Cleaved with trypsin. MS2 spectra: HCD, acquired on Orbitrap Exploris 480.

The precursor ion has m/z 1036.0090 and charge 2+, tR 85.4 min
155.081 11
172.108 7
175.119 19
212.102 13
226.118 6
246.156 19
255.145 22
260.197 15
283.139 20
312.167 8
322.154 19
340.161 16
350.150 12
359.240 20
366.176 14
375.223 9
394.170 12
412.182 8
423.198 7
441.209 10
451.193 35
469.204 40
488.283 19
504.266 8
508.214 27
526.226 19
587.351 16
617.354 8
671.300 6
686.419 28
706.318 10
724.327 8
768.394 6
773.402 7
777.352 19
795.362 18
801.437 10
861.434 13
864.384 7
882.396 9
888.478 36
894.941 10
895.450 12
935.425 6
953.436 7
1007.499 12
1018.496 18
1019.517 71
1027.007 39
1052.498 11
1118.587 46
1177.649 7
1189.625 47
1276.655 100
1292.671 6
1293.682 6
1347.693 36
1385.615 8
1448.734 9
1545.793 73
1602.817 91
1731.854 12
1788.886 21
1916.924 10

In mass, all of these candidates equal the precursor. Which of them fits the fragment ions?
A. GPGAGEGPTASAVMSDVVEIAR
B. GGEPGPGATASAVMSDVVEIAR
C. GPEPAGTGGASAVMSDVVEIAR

GPGAGEGPTASAVMSDVVEIAR, candidate A. b and y ion matches: 32 for A, 21 for B and 22 for C.

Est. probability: 0.99
Annotation: 155.081 -> b2+; 175.119 -> y1+; 212.102 -> b3+; 226.118 -> PGA internal; 246.156 -> y2+; 255.145 -> a4+; 283.139 -> b4+; 312.167 -> a5+; 322.154 -> b5-H2O+; 340.161 -> b5+; 359.240 -> y3+; 412.182 -> PGAGE internal; 441.209 -> a6+; 451.193 -> b6-H2O+; 469.204 -> b6+; 488.283 -> y4+; 508.214 -> b7-H2O+; 526.226 -> b7+; 587.351 -> y5+; 686.419 -> y6+; 706.318 -> b9-H2O+; 724.327 -> b9+; 773.402 -> y15++; 777.352 -> b10-H2O+; 795.362 -> b10+; 864.384 -> b11-H2O+; 882.396 -> b11+; 888.478 -> y8+; 894.941 -> y18++; 895.450 -> y18++ 13C; 935.425 -> b12-H2O+; 953.436 -> b12+; 1007.499 -> y21++; 1019.517 -> y9+; 1027.007 -> precursor-H2O++; 1052.498 -> b13+; 1118.587 -> y10+; 1189.625 -> y11+; 1276.655 -> y12+; 1347.693 -> y13+; 1448.734 -> y14+; 1545.793 -> y15+; 1602.817 -> y16+; 1731.854 -> y17+; 1788.886 -> y18+; 1916.924 -> y20+
Probable second peptide in the scan: WYADDKDYGNLLLEDLK (2+), giving 260.197 -> y2+; 350.150 -> b2+; 375.223 -> y3+; 504.266 -> y4+; 617.354 -> y5+; 1177.649 -> y10+; 1292.671 -> y11+